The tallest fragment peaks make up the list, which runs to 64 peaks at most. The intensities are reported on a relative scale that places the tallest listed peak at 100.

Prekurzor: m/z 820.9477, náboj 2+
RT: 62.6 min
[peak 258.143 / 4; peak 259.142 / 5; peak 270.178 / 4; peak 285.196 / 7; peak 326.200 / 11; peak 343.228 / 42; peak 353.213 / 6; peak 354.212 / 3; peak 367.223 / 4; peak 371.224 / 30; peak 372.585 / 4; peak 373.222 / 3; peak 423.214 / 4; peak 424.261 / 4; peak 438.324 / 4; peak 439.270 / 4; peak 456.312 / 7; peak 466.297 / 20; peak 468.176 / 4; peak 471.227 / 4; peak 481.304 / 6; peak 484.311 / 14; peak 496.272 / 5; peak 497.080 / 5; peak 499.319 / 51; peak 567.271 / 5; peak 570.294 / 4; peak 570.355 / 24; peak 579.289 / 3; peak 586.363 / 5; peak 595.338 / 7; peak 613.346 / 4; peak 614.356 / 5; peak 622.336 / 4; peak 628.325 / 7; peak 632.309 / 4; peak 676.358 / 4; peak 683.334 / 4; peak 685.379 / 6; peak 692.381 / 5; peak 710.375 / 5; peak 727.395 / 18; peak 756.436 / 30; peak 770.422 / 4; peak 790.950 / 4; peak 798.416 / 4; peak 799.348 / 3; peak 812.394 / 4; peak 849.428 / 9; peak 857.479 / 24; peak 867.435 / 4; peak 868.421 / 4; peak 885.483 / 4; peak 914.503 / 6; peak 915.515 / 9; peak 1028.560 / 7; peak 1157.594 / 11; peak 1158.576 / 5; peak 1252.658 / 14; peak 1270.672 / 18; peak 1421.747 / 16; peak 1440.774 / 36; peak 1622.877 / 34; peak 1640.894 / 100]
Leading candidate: TVGLIENGTWAPLAAK
Confidence in the match: near certain, 99%
Modified residues: none | Elemental formula: C75H121N19O22 | Theoretical neutral mass: 1639.8934 Da | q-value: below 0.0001 | Observed mass: 1639.881 Da
Ion assignments:
y(5) 499.319
y(6) 570.355
y(7) 756.436
y(8) 857.479
y(9) 914.503
y(10) 1028.560
y(11) 1157.594
y(11)++ 579.289
y(12) 1270.672
y(13)++ 692.381
y(14) 1440.774
y(15)++ 770.422
b(3) 258.143
b(4) 371.224
b(5) 484.311
b(6) 613.346
b(7) 727.395
y(11)-H2O++ 570.294
y(12)-H2O 1252.658
b(4)-H2O 353.213
b(5)-H2O 466.297
b(6)-H2O 595.338
b(7)-NH3 710.375
b(9)-H2O 867.435
b(9)-NH3 868.421
a(5) 456.312
precursor 1640.894
int VGL 270.178

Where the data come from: The protease used was trypsin.